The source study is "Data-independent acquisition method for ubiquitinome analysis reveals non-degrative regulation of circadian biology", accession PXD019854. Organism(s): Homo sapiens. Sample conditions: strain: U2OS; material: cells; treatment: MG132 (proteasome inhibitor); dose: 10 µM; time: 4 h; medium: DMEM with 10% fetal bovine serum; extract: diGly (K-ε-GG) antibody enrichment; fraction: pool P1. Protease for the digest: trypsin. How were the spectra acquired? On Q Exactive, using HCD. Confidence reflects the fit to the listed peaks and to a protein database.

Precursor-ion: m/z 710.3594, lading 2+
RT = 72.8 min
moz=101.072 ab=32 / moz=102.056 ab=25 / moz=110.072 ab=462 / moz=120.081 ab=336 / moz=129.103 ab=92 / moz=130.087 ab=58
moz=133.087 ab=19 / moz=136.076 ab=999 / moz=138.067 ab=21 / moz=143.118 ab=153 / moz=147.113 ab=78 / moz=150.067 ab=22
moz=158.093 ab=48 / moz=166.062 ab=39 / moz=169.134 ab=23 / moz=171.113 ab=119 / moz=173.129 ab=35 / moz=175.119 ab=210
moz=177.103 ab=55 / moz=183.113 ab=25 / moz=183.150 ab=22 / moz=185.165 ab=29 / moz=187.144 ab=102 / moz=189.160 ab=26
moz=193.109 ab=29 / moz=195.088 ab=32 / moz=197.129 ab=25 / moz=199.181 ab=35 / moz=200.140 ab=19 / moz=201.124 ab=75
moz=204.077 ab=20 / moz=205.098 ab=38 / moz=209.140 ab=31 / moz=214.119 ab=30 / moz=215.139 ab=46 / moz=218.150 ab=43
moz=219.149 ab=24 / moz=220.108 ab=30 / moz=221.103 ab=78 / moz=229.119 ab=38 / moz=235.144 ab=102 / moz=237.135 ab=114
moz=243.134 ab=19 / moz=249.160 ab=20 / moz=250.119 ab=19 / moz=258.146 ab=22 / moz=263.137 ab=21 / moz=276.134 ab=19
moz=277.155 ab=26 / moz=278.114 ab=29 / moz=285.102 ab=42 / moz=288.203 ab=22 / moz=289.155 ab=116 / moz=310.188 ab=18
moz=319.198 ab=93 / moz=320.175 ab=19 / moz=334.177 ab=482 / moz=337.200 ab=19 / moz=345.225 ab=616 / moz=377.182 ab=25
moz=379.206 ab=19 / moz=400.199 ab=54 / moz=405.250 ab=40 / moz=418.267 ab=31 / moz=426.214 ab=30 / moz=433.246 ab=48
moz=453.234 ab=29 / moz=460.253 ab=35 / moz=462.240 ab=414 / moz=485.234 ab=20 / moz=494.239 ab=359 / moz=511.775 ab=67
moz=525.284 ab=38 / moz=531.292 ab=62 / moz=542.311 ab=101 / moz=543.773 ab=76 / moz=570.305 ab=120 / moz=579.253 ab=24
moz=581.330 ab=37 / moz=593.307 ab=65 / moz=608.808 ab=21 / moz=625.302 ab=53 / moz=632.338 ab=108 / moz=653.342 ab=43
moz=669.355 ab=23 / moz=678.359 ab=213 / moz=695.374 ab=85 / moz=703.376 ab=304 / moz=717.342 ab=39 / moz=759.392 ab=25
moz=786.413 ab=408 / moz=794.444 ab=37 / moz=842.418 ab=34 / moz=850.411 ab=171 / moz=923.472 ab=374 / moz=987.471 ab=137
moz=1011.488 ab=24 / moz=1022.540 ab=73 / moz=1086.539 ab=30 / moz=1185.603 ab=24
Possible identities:
#1 GLYVHM(ox)ATADGLR: 0.99
Modified residues: oxidation on M6 | Elemental formula: C61H98N18O19S | Calculated mass: 1418.6976 Da | Share of listed intensity explained: 73% | Backbone bonds with an ion: 11 of 12 | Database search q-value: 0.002 | Source protein: Neutral alpha-glucosidase AB (GANAB, Q14697) | Organism: Homo sapiens | Observed mass: 1418.704 Da | Specificity: one end was not made by the enzyme | Order not fixed by the main ion series: G1-L2
Annotation: 110.072 = H immonium; 136.076 = Y immonium; 143.118 = a2; 158.093 = y1-NH3; 171.113 = b2; 175.119 = y1; 209.140 = int(VH-CO); 237.135 = int(VH); 249.160 = int(LY-CO); 277.155 = int(LY); 285.102 = int(HM(ox)); 288.203 = y2; 334.177 = b3; 345.225 = y3; 400.199 = int(YVH); 405.250 = a4; 433.246 = b4; 460.253 = y4; 462.240 = y9-CH4SO^2; 485.234 = y9-H2O^2; 494.239 = y9^2; 511.775 = y10-CH4SO^2; 531.292 = y5; 542.311 = a5; 543.773 = y10^2; 570.305 = b5; 593.307 = y11-CH4SO^2; 625.302 = y11^2; 632.338 = y6; 653.342 = b6-CH4SO; 678.359 = precursor-CH4SO^2; 703.376 = y7; 717.342 = b6; 786.413 = y8-CH4SO; 850.411 = y8; 923.472 = y9-CH4SO; 987.471 = y9; 1011.488 = b10-CH4SO; 1022.540 = y10-CH4SO; 1086.539 = y10; 1185.603 = y11-CH4SO